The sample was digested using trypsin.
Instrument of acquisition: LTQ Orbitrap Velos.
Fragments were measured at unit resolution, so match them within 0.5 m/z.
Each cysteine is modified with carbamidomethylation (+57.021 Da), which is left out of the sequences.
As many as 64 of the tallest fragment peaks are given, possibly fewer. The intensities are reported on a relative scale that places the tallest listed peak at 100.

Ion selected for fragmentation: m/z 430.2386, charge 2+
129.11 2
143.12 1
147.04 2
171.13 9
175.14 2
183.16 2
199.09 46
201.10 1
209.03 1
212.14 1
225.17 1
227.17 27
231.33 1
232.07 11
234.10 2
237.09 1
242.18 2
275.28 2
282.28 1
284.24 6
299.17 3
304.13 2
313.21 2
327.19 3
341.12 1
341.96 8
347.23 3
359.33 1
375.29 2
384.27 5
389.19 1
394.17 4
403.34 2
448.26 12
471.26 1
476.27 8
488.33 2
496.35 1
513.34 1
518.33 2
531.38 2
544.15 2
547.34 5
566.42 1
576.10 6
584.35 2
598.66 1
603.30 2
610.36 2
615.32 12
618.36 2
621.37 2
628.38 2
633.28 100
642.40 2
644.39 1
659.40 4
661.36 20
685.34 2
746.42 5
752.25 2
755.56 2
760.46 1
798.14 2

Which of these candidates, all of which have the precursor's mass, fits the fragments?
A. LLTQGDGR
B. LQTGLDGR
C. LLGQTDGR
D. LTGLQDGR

Candidate C: LLGQTDGR.

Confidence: almost certain
Fragment assignments:
633.28 y6
199.09 a2
227.17 b2
448.26 y4
615.32 y6-H2O
232.07 y2
284.24 b3
746.42 y7
384.27 a4
394.17 b4-H2O
347.23 y3
175.14 y1